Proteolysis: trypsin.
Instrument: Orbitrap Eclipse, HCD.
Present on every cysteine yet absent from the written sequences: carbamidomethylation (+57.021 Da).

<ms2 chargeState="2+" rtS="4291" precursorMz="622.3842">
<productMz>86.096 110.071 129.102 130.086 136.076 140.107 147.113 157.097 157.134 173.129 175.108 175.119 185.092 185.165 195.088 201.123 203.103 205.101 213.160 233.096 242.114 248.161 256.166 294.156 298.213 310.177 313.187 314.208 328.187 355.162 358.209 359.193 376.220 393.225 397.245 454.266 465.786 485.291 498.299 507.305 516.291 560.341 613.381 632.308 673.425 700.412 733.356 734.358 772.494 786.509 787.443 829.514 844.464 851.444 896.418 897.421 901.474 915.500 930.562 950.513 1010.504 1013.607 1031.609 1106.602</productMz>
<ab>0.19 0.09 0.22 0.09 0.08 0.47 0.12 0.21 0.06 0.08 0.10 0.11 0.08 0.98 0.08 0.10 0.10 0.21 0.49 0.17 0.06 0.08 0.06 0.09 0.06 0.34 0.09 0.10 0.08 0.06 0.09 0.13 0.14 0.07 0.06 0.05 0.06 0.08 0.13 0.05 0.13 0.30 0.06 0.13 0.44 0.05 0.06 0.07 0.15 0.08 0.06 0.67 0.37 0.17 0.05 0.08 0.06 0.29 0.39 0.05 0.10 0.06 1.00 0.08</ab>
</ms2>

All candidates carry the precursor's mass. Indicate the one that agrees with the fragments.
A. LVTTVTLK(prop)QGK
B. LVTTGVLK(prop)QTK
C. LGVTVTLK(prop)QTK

Which one? B, LVTTGVLK(prop)QTK.

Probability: 90%
Fragment ions: [(1031.609, "y9"), (185.165, "a2"), (829.514, "y7"), (213.160, "b2"), (673.425, "y5"), (930.562, "y8"), (560.341, "y4"), (129.102, "y1-H2O"), (157.097, "int GV"), (86.096, "imm. L/I"), (772.494, "y6"), (376.220, "y3"), (359.193, "y3-NH3"), (147.113, "y1"), (314.208, "b3"), (201.123, "int VT"), (203.103, "int TT"), (175.108, "int TT-CO"), (130.086, "y1-NH3"), (313.187, "int K(prop)Q"), (358.209, "y3-H2O"), (248.161, "y2"), (185.092, "int TT-H2O"), (173.129, "int VT-CO"), (298.213, "int LK(prop)"), (397.245, "b4-H2O"), (1013.607, "y9-H2O"), (465.786, "y8++"), (613.381, "prec-H2O++"), (507.305, "y9-H2O++"), (454.266, "b5-H2O")]